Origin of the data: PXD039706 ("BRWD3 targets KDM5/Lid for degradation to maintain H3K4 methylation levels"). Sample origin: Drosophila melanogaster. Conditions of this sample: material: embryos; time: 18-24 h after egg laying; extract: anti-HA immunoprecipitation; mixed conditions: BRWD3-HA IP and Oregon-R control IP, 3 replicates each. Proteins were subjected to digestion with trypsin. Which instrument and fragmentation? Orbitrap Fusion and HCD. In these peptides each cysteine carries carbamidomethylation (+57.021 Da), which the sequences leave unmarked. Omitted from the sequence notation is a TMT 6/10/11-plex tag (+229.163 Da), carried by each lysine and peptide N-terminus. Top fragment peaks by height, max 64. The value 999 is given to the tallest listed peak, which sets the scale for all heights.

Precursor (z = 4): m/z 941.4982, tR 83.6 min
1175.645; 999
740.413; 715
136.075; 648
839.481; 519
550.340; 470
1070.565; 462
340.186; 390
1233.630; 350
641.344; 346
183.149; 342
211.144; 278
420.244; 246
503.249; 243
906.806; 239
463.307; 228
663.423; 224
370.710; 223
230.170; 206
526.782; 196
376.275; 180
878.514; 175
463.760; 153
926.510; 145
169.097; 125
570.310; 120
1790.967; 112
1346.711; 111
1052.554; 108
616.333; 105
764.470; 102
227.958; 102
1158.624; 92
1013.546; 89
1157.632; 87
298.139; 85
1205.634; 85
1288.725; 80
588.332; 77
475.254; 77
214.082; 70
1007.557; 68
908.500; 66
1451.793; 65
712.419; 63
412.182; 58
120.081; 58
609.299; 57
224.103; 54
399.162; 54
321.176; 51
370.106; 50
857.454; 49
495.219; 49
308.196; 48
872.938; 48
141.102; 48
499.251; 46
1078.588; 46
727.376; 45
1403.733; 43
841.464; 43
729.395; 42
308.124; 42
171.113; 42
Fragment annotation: y1 +K (376.28); y2 +S (463.31); y3 +S (550.34); y4 +L (663.42); y5 +T (764.47); y6 +N (878.51); y7 +E (1007.56); y8 +A (1078.59); y9 +P (1175.65); y9++ (588.33); y10 +L (1288.73); y11 +Y (1451.79); y14 +PIE (1790.97); b4 (570.31); b5 +A (641.34); b6 +V (740.41); b7 +V (839.48); b8 +S (926.51); b9 +S (1013.55); b10 +G (1070.57); b11 +Y (1233.63); b12 +I (1346.71); b13 +G (1403.73); y9-H2O (1157.63); y9-NH3 (1158.62); b8-H2O (908.50); b10-H2O (1052.55); a6 (712.42); a11 (1205.63); int. PA-CO (141.10); int. PA (169.10); int. AV (171.11); int. PI-CO (183.15); int. PI (211.14); int. PAE (298.14); int. SGY (308.12); int. PIP (308.20); int. PIE (340.19); int. PAEN (412.18); int. PIEY (503.25); int. PIEYL (616.33); immonium Y (136.08); whole tag (230.17)
Peptide call: GPGEAVVSSGYIGAGSGSPIPIEYLPAENTLSSK
Certainty: 99%
Next best: -
Molecular formula: C162[13C]8H270N38[15N]2O55; Cleavages seen: 22 of 33; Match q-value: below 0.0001; Protein: No-mechanoreceptor potential A long isoform (nompA, Q9BMD5); Residues: 1114-1147; Species: Drosophila melanogaster; Neutral mass: 3761.964 Da